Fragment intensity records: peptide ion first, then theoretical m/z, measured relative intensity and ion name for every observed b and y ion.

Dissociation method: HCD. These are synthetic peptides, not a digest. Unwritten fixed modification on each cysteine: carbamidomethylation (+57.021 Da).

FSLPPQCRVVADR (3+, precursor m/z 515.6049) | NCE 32
175.119 130 y1
235.108 100 b2
502.259 20 y8 2+
550.785 330 y9 2+
599.311 999 y10 2+
655.854 190 y11 2+
699.370 220 y12 2+

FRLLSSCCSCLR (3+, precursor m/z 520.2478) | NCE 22
175.119 110 y1
224.620 10 y3 2+
268.136 60 y4 2+
288.203 70 y2
304.177 30 b2
309.192 50 b5 2+
348.152 230 y5 2+
352.708 60 b6 2+
417.261 30 b3
428.167 370 y6 2+
432.723 140 b7 2+
448.234 220 y3
471.683 150 y7 2+
512.739 90 b8 2+
515.199 120 y8 2+
530.345 270 b4
535.266 849 y4
556.255 40 b9 2+
617.377 230 b5
628.283 20 y10 2+
636.270 20 b10 2+
692.812 10 b11 2+
695.296 999 y5
704.409 330 b6
706.334 20 y11 2+
855.327 140 y6
864.440 180 b7
942.359 40 y7
1024.470 30 b8
1029.391 20 y8

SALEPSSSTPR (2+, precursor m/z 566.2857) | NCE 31
159.076 90 b2
272.160 210 b3
366.188 240 y7 2+
401.203 70 b4
460.251 30 y4
547.283 40 y5
634.315 50 y6
731.368 999 y7
860.411 140 y8
973.495 40 y9

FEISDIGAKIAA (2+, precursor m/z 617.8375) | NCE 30
161.092 100 y2
274.176 10 y3
277.118 999 b2
390.202 110 b3
402.271 90 y4
473.308 40 y5
477.234 30 b4
479.782 10 y10 2+
481.253 20 b9 2+
530.330 220 y6
592.261 100 b5
643.414 110 y7
705.345 40 b6
758.441 90 y8
833.404 40 b8
845.473 320 y9
958.557 230 y10
961.499 40 b9
1074.583 50 b10
1087.599 30 y11

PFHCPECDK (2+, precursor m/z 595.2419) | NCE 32
147.113 210 y1
245.128 50 b2
262.140 160 y2
382.187 220 b3
422.170 240 y3
473.181 999 y7 2+
542.218 110 b4
546.716 180 y8 2+
551.213 110 y4
648.266 759 y5
808.296 589 y6
945.355 360 y7
1092.424 130 y8

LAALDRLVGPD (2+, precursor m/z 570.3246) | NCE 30
185.128 999 b2
231.098 565 y2
256.166 358 b3
288.119 782 y3
369.250 43 b4
377.235 22 b7 2+
387.187 65 y4
442.745 33 y8 2+
478.264 163 y9 2+
640.378 109 b6
656.373 109 y6
753.462 119 b7
771.400 456 y7
852.530 619 b8
884.484 402 y8
909.552 315 b9
955.521 999 y9
1026.558 369 y10

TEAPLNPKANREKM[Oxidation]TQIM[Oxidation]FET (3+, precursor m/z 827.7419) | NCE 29
120.066 70 y1
231.098 999 b2
302.135 230 b3
396.177 30 y3
399.187 30 b4
512.271 20 b5
543.212 30 y4
626.314 40 b6
725.394 10 b13 2+
798.912 30 b14 2+
849.436 20 b15 2+
913.465 70 b16 2+
928.456 140 y15 2+
970.007 110 b17 2+
985.477 60 y16 2+
1042.019 20 y17 2+
1043.525 80 b18 2+
1090.546 160 y18 2+
1117.059 40 b19 2+
1126.064 100 y19 2+
1181.580 20 b20 2+

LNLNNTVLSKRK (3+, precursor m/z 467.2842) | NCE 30
147.113 60 y1
228.134 500 b2
303.214 30 y2
341.218 30 b3
473.296 330 y8 2+
530.317 549 y9 2+
586.859 999 y10 2+
643.881 919 y11 2+
945.584 140 y8
1059.627 100 y9

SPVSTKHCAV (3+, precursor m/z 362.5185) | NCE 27
118.086 261 y1
185.092 282 b2
189.123 87 y2
284.160 109 b3
349.154 109 y3
358.181 109 y6 2+
401.697 825 y7 2+
449.216 65 b8 2+
451.232 999 y8 2+
484.735 43 b9 2+
486.213 217 y4
499.758 652 y9 2+
715.356 196 y6
802.388 695 y7
901.456 109 y8

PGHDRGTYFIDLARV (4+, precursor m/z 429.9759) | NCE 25
229.658 30 y4 2+
274.187 30 y2
287.171 20 y5 2+
343.713 10 y6 2+
345.224 320 y3
361.172 60 b7 2+
442.704 689 b8 2+
458.309 310 y4
516.238 999 b9 2+
572.780 50 b10 2+
573.336 799 y5
630.294 200 b11 2+
686.420 60 y6
721.338 30 b7
884.401 140 b8
1031.469 50 b9

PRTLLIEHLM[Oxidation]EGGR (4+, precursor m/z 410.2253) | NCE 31
175.119 60 y1
178.108 70 b3 2+
232.140 40 y2
234.650 90 b4 2+
254.161 190 b2
289.162 210 y3
291.192 20 b5 2+
339.666 20 y6 2+
355.209 380 b3
408.195 609 y7 2+
418.204 190 y4
468.293 999 b4
472.716 250 y8 2+
480.785 80 b8 2+
514.280 30 y13 3+
529.258 380 y9 2+
537.327 20 b9 2+
565.240 240 y5
581.377 400 b5
585.800 100 y10 2+
610.845 10 b10 2+
678.324 230 y6
694.461 20 b6
815.383 80 y7
823.504 60 b7
944.425 30 y8

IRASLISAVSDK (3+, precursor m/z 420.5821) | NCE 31
147.113 250 y1
262.140 150 y2
270.192 20 b2
271.176 70 b5 2+
341.230 20 b3
349.172 380 y3
371.235 20 b7 2+
428.262 170 b4
448.240 300 y4
519.277 180 y5
541.346 999 b5
606.309 639 y6
654.430 170 b6
719.393 40 y7
741.462 60 b7
812.499 20 b8

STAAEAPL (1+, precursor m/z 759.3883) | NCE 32
229.155 999 y2
260.124 230 b3
300.192 230 y3
331.161 260 b4
460.204 220 b5
531.241 130 b6